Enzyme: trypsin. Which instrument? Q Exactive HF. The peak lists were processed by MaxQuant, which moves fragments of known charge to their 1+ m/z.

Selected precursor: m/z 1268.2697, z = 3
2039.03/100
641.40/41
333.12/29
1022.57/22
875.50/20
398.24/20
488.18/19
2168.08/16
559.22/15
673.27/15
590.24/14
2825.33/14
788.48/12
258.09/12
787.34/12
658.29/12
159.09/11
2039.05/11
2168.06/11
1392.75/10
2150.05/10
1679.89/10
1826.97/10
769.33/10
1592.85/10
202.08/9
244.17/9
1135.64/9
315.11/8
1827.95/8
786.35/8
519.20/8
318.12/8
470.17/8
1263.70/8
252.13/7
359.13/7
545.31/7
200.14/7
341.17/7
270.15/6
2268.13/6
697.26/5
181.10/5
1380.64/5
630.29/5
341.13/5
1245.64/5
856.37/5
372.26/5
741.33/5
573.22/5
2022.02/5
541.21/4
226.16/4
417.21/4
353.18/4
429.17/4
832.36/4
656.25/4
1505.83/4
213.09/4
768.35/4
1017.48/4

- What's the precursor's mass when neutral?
  3801.787 Da = 3 × (m/z − 1.00728).

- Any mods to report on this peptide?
  Modified: yes (carbamidomethylation on C11).

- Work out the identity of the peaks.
  immonium W 159.09 | internal-AK 200.14 | b2 202.08 | internal-PD 213.09 | y2-H2O 226.16 | y2 244.17 | internal-PTA-H2O 252.13 | internal-PC[Carbamidomethyl] 258.09 | internal-PTA 270.15 | b3-H2O 315.11 | internal-MW 318.12 | b3 333.12 | y3 372.26 | internal-PTAK 398.24 | internal-FPTA 417.21 | internal-PC[Carbamidomethyl]TE 488.18 | b4 519.20 | internal-PC[Carbamidomethyl]TEA 559.22 | b5-NH3 573.22 | b5 590.24 | y6 641.40 | b6-H2O 673.27 | b7-H2O 786.35 | b7-NH3 787.34 | y7 788.48 | y8 875.50 | y9 1022.57 | y10 1135.64 | y11 1263.70 | y12 1392.75 | y13 1505.83 | y14 1592.85 | y15 1679.89 | y16 1826.97 | y18-NH3 2022.02 | y18 2039.05 | y19-H2O 2150.05 | y19 2168.08 | y25 2825.33

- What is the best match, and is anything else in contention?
  * NSMWATLSSPC[Carbamidomethyl]TEAVEPDFSSIEQLFSFPTAKPK: confident

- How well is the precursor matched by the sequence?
  m/z calculated: 1268.2708. Resulting error: -0.9 ppm.

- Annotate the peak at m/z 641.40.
  The peak at m/z 641.40 is the ion y6, which here means the last 6 residues (PTAKPK), charge 1+.